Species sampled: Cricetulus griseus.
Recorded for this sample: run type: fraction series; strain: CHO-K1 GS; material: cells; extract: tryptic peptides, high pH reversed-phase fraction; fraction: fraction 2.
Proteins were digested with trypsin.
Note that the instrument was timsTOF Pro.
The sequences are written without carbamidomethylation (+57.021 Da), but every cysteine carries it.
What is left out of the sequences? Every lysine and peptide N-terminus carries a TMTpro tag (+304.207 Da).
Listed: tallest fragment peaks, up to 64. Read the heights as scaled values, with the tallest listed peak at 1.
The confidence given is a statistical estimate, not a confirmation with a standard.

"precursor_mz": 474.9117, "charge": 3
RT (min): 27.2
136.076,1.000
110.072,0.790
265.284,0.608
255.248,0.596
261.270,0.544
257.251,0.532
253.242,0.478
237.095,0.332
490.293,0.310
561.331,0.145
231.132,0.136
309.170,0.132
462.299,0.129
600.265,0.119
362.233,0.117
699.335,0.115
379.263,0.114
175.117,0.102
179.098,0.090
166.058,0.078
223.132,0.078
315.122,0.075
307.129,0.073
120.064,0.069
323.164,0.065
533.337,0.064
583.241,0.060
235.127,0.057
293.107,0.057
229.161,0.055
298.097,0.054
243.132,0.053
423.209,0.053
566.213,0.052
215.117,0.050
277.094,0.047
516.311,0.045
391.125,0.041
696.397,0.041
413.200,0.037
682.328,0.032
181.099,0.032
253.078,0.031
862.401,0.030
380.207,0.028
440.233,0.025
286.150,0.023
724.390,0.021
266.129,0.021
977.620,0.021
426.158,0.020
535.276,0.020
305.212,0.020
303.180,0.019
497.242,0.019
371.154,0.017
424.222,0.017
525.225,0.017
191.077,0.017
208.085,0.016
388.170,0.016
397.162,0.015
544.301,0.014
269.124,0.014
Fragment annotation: 175.117 (y1 +R), 303.180 (y2 +Q), 440.233 (y3 +H), 600.265 (y4 +C), 699.335 (y5 +V), 862.401 (y6 +Y), 362.233 (b1 +G), 490.293 (b2 +Q), 561.331 (b3 +A), 724.390 (b4 +Y), 286.150 (y2-NH3), 423.209 (y3-NH3), 583.241 (y4-NH3), 544.301 (b3-NH3), 462.299 (a2), 533.337 (a3), 696.397 (a4), 397.162 (internal-VCH), 525.225 (internal-VCHQ), 110.072 (immonium H), 136.076 (immonium Y), 305.212 (whole tag)
ID: GQAYVCHQR, 99%
Modified residues: only the fixed ones
Molecular formula: C54[13C]7H96N18[15N]2O17S
Precursor error: -1.8 ppm
Intensity explained: 40%
Cleavages seen: 8 of 8
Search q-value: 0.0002
Measured neutral mass: 1421.713 Da
Residues whose order the peaks leave open: none